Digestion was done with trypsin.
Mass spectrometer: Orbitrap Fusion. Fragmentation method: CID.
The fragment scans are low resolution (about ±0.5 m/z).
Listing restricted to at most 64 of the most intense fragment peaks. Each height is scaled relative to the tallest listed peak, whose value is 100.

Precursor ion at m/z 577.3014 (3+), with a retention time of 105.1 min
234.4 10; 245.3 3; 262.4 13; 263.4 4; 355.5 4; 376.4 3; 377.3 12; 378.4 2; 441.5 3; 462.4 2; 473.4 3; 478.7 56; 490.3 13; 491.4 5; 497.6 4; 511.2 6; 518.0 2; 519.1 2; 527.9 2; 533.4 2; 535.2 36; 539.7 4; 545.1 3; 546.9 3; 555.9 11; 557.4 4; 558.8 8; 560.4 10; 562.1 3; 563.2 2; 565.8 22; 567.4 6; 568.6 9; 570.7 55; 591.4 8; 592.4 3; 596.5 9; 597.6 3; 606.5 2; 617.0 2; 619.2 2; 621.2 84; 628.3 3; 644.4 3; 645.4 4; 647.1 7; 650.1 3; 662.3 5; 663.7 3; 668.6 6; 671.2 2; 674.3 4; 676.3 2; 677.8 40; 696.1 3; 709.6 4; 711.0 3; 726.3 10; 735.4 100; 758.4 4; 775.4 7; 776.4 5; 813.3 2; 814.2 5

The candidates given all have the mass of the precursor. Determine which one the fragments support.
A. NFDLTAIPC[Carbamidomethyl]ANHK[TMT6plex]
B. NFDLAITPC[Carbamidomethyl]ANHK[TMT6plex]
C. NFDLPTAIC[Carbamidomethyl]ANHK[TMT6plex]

Result: A, NFDLTAIPC[Carbamidomethyl]ANHK[TMT6plex].

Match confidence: high, 99%
Assigned peaks: 735.4 = y11²⁺, 621.2 = y9²⁺, 478.7 = y6²⁺, 570.7 = y8²⁺, 677.8 = y10²⁺ or b12²⁺, 535.2 = y7²⁺, 490.3 = b4, 262.4 = b2, 377.3 = b3, 234.4 = a2, 591.4 = b5, 775.4 = b7, 491.4 = b4 iso1, 662.3 = b6, 776.4 = b7 iso1, 592.4 = b5 iso1, 376.4 = y1, 378.4 = b3 iso1